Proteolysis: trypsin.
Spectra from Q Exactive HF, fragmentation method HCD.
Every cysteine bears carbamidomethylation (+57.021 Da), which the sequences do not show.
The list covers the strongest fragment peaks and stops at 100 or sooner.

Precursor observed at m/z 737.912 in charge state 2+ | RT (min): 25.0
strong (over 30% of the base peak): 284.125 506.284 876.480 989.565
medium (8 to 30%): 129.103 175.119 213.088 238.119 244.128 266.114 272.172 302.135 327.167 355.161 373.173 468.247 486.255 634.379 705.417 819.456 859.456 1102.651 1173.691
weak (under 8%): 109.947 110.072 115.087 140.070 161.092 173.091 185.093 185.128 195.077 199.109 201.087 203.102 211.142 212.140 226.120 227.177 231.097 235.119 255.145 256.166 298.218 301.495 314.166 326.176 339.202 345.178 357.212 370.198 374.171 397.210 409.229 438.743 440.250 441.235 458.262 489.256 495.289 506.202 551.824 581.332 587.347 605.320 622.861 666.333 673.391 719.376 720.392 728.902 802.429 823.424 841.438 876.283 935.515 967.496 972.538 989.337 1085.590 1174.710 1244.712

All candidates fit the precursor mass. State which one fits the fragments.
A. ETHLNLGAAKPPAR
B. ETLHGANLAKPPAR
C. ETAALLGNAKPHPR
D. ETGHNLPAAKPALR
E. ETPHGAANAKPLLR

Best fit: C

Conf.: 99%
Fragment assignments:
110.072  imm. H
173.091  internal-TA
175.119  y1
185.128  internal-AL
203.102  a2
213.088  b2-18
226.120  internal-TAA-18
227.177  internal-LL
231.097  b2
235.119  internal-PH
244.128  internal-TAA
255.145  y2-17
256.166  internal-AAL
272.172  y2
284.125  b3-18
302.135  b3
345.178  a4
355.161  b4-18
357.212  internal-TAAL
373.173  b4
409.229  y3
438.743  y8^2
458.262  a5
468.247  b5-18
486.255  b5
489.256  y4-17
495.289  y9^2
506.284  y4
551.824  y10^2
581.332  b6-18
587.347  y11^2
622.861  y12^2
634.379  y5
673.391  y13^2
705.417  y6
728.902  precursor-18^2
802.429  y7-17
819.456  y7
823.424  b9-18
841.438  b9
859.456  y8-17
876.480  y8
972.538  y9-17
989.565  y9
1102.651  y10
1173.691  y11
1244.712  y12